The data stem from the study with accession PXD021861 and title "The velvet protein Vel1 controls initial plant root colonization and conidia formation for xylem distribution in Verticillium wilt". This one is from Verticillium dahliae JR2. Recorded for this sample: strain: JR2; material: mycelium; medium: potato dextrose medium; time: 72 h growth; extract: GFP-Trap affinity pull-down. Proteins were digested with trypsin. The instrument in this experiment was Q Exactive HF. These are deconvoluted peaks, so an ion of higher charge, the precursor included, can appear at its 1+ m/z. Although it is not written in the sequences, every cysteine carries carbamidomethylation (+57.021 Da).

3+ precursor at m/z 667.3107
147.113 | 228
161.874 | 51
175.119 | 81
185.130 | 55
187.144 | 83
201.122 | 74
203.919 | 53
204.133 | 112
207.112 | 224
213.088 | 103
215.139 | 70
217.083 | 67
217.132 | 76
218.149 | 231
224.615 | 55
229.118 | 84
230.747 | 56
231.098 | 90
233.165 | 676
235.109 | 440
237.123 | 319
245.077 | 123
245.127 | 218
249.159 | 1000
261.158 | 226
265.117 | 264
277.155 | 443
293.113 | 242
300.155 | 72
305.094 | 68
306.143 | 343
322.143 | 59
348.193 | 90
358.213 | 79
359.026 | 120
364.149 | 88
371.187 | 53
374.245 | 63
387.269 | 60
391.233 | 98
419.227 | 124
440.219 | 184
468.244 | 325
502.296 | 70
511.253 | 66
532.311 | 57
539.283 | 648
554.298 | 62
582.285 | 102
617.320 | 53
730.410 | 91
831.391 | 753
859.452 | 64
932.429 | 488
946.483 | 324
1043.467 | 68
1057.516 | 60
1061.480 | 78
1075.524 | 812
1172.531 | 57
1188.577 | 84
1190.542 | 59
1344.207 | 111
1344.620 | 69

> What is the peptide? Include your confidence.
YLYAALDEETYEAYSAK, 99%

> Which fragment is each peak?
| m/z | ion |
|---|---|
| 147.113 | y1 |
| 185.130 | int AL |
| 201.122 | y2-NH3 |
| 207.112 | int YA-CO |
| 213.088 | int ET-H2O |
| 217.083 | int DE-CO |
| 218.149 | y2 |
| 229.118 | int LD |
| 231.098 | int ET |
| 235.109 | int YA |
| 237.123 | int TY-CO |
| 245.077 | int DE |
| 249.159 | a2 |
| 265.117 | int TY |
| 277.155 | b2 |
| 293.113 | int YE |
| 300.155 | int ALD |
| 306.143 | int YAA |
| 348.193 | int LYA |
| 364.149 | int YEA |
| 419.227 | int LYAA |
| 440.219 | b3 |
| 468.244 | y4 |
| 511.253 | b4 |
| 539.283 | y5 |
| 554.298 | a5 |
| 582.285 | b5 |
| 831.391 | y7 |
| 932.429 | y8 |
| 1043.467 | y9-H2O |
| 1061.480 | y9 |
| 1172.531 | y10-H2O |
| 1190.542 | y10 |

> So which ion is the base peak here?
The peak at m/z 249.159 is the ion a2, which here means the first 2 residues (YL), charge 1+, minus CO.

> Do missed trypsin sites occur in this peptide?
No missed cleavages.

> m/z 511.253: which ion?
The m/z 511.253 peak is b4, meaning the first 4 residues (YLYA), charge 1+.

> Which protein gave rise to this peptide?
Fatty acid synthase subunit alpha (BJF96_g3445, A0AA45ANV7), residues 1633 to 1649 (shared; other genes: 1).